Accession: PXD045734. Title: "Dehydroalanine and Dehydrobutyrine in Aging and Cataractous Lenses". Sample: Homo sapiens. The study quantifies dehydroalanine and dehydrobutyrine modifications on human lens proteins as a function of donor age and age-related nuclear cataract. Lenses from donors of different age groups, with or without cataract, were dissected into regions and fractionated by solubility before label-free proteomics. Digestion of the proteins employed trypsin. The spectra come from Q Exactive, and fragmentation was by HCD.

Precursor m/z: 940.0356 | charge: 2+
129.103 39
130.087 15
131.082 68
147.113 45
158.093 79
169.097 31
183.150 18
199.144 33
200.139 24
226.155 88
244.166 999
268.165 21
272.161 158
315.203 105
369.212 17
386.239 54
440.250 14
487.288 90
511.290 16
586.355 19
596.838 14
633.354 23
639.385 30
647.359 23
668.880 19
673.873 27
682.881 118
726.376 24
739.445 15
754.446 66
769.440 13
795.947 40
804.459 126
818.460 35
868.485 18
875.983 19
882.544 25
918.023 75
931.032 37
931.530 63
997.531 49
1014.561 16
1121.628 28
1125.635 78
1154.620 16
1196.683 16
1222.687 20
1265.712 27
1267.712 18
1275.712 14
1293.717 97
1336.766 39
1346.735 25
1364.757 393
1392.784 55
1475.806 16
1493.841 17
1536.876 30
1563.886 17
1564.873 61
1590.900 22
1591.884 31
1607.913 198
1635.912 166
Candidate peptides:
  (cam)-TIPITREEKPAVTAAPK	65%
Matched peaks:
y2 244.166
y15 1607.913
b15 1635.912
b2 272.161
y15^2 804.459
y3 315.203
b11 1293.717
y5 487.288
y2-H2O 226.155
b9 1125.635
a1 131.082
y8 754.446
p-NH3^2 931.530
b14 1564.873
b12 1392.784
y4 386.239
b8 997.531
y1 147.113
y15-NH3^2 795.947
y1-H2O 129.103
p-H2O^2 931.032
b15^2 818.460
int. PA 169.097
y7-H2O 639.385
a14 1536.876
y9 882.544
int. PITREE 726.376
b11^2 647.359
y15-NH3 1590.900
int. PAV 268.165
b10 1222.687
y6 586.355
b7 868.485
b3 369.212
b13 1493.841
int. PAVTAA 511.290
b13-H2O 1475.806
y1-NH3 130.087
b6 739.445
int. PAVTA 440.250
b11-H2O 1275.712